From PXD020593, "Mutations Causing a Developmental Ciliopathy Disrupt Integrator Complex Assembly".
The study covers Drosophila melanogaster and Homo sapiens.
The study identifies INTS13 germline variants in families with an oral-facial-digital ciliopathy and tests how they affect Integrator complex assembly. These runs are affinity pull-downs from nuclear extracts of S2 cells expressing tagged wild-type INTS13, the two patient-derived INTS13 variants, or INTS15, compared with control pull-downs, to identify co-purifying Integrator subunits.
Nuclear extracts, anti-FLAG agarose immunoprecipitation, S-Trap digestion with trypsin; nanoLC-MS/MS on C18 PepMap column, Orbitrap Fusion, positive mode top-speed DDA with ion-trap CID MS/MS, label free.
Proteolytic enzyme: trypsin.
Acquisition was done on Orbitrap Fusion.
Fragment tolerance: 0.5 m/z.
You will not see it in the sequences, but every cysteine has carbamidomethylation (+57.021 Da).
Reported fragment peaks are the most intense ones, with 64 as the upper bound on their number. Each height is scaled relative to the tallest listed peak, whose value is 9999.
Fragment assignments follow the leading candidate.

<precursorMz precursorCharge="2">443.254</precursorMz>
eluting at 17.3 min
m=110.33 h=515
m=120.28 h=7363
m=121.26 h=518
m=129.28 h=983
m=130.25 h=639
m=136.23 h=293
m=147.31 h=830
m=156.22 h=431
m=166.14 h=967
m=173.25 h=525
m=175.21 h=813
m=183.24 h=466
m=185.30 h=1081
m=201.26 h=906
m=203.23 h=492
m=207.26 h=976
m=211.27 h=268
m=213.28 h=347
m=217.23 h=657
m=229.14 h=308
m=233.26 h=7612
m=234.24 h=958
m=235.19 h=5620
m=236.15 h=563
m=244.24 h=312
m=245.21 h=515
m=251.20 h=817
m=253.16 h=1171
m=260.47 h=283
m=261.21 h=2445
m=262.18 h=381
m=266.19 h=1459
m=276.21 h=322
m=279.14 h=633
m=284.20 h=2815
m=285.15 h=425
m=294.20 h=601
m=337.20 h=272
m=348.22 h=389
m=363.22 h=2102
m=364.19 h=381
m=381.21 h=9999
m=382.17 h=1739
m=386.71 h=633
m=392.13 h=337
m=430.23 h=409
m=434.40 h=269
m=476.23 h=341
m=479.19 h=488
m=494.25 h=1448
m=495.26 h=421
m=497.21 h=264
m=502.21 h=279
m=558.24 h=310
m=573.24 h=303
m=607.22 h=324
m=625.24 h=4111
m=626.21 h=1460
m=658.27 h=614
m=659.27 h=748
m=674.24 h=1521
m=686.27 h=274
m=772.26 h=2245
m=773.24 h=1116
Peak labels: y1 = 147.31, y2 = 284.20, y3 = 381.21, y4 = 494.25, y5 = 625.24, y6 = 772.26, b2 = 261.21, b3 = 392.13, y2-18 = 266.19, y3-18 = 363.22, a2 = 233.26, imm F = 120.28, y3 13C = 382.17, y4 13C = 495.26, y5 13C = 626.21, y6 13C = 773.24
Suggested sequence: LFMLPHK
Estimated confidence: 99%
Molecular formula: C43H68N10O8S
Matched intensity: 60%
Bonds covered: 6 of 6
From protein: FACT complex subunit Ssrp1 (Ssrp, Q05344)
Species: Drosophila melanogaster
Precursor neutral mass: 884.493 Da
Stretches of unproven order: none